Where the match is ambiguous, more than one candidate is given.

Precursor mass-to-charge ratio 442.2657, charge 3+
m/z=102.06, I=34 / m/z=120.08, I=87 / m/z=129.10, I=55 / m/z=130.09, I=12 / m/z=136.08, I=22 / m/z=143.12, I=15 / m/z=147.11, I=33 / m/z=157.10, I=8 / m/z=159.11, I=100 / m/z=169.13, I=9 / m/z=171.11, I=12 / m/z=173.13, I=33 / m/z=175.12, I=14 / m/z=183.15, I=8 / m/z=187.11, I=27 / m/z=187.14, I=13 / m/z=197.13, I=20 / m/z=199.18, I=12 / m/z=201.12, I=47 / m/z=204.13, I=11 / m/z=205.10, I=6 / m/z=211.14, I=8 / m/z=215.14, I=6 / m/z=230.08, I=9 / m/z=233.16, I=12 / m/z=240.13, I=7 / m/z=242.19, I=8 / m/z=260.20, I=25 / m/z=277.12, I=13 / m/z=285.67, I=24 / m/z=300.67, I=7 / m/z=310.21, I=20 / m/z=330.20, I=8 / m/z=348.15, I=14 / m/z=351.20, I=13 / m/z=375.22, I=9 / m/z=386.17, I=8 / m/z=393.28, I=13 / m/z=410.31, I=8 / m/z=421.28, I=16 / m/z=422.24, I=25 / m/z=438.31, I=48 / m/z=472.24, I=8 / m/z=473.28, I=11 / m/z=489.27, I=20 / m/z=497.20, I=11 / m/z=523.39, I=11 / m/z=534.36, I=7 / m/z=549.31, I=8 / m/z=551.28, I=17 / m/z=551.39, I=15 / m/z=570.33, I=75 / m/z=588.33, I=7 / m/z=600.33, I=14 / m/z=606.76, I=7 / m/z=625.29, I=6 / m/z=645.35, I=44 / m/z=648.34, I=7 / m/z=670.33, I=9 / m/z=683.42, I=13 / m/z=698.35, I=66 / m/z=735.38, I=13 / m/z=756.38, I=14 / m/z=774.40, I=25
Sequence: KLPVIEGVNDLK (prob. 0.99)
Mods: none
Elemental formula: C60H105N15O18
Precursor mass error: -0.7 ppm
Intensity explained: 34%
From protein: Alpha-1,4 glucan phosphorylase (LOC116296092, A0A6P8HU41)
Protein positions: 19-30
Marked peaks: 102.06 = imm(E), 129.10 = y1-H2O+, 130.09 = y1-NH3+, 147.11 = y1+, 211.14 = b4-NH3++, 242.19 = b2+, 260.20 = y2+, 310.21 = internal LPV, 375.22 = y3+, 386.17 = internal GVND, 410.31 = a4+, 421.28 = b4-NH3+, 438.31 = b4+, 472.24 = y4-NH3+, 489.27 = y4+, 523.39 = a5+, 534.36 = b5-NH3+, 551.39 = b5+, 588.33 = y5+, 645.35 = y6+, 756.38 = y7-H2O+, 774.40 = y7+

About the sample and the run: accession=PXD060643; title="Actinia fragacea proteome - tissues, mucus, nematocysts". The biological material was derived from Actinia fragacea. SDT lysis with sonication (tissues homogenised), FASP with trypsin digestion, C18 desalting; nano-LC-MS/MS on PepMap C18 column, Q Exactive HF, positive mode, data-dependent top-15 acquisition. The sample: material: nematocysts; extract: SDT buffer protein extract, trypsin digest. The peptides result from digestion with trypsin. Source instrument: Q Exactive HF.